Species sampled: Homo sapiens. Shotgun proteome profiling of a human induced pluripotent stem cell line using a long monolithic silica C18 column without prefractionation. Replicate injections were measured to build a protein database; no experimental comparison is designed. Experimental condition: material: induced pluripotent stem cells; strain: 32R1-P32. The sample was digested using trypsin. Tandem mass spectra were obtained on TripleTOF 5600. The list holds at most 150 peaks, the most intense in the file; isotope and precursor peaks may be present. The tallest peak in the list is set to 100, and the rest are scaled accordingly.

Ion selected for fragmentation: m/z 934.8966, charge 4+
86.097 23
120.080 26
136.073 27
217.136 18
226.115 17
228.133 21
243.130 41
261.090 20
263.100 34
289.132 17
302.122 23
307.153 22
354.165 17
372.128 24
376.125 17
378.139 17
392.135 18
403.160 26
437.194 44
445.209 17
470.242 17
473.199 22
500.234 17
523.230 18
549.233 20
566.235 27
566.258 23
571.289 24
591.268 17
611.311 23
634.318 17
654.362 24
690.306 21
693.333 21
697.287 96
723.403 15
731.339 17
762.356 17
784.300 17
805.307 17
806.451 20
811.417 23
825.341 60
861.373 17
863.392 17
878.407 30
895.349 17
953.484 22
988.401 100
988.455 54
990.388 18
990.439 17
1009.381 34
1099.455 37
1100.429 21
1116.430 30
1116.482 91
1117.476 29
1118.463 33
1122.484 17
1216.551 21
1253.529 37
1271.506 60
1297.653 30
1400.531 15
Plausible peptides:
- LEITNC(cam)FPFPQHTEDDADFDEVQYQMEMMR (90%)
Mods: carbamidomethylation on C6
Calculated monoisotopic mass: 3735.5626 Da
Error: -1.4 ppm
Share of listed intensity explained: 38%
Bonds covered: 9 of 29
Peak annotations:
m/z 437.194: y(3)
m/z 566.235: y(4)
m/z 697.287: y(5)
m/z 825.341: y(6)
m/z 988.401: y(7)
m/z 1116.482: y(8)
m/z 243.130: b(2)
m/z 731.339: b(6)
m/z 878.407: b(7)
m/z 289.132: y(2)-NH3
m/z 1099.455: y(8)-NH3
m/z 861.373: b(7)-NH3
m/z 376.125: int(TNC(cam))
m/z 470.242: int(PFPQ)
m/z 86.097: immonium L/I
m/z 120.080: immonium F
m/z 1117.476: y(8) isotope